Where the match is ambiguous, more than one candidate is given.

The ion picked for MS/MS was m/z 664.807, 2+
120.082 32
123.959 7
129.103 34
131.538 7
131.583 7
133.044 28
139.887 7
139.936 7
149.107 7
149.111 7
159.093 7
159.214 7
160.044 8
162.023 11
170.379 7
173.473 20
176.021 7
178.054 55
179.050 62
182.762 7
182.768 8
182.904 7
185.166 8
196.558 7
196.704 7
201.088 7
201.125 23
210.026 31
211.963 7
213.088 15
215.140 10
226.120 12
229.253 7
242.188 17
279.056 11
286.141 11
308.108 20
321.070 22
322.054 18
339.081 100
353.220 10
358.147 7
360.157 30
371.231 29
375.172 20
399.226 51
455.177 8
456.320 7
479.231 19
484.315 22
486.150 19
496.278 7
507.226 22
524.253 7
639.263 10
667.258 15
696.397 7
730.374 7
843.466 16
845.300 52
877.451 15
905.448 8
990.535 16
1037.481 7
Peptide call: IKELPDFFC[Carbamidomethyl]C[Carbamidomethyl] - 0.99
Formula: C60H89N13O17S2
Backbone bonds with an ion: 7 of 9
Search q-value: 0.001
Protein: Anthranilate synthase component 1 (trpE, Q1PZV4)
Protein positions: 113-122
Peptide ends: one end was not made by the enzyme
Peak annotations: 179.050 = y_1, 339.081 = y_2, 486.150 = y_3, 845.300 = y_6, 242.188 = b_2, 371.231 = b_3, 484.315 = b_4, 696.397 = b_6, 843.466 = b_7, 990.535 = b_8, 321.070 = y_2-H2O, 353.220 = b_3-H2O, 456.320 = a_4, 360.157 = int. PDF, 455.177 = int. FFC[Carbamidomethyl], 507.226 = int. PDFF, 667.258 = int. PDFFC[Carbamidomethyl], 120.082 = imm F, 133.044 = imm C(cam)

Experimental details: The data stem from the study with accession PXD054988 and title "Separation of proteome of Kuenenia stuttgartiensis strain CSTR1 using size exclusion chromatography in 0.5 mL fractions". Species sampled: Candidatus Kuenenia stuttgartensis. Recorded for this sample: run type: fraction series; strain: CSTR1; material: cell extract; extract: size exclusion fraction F18 (0.5 mL); fraction: F18. Proteins were digested with trypsin. Tandem mass spectra were obtained on Orbitrap Fusion by means of HCD fragmentation.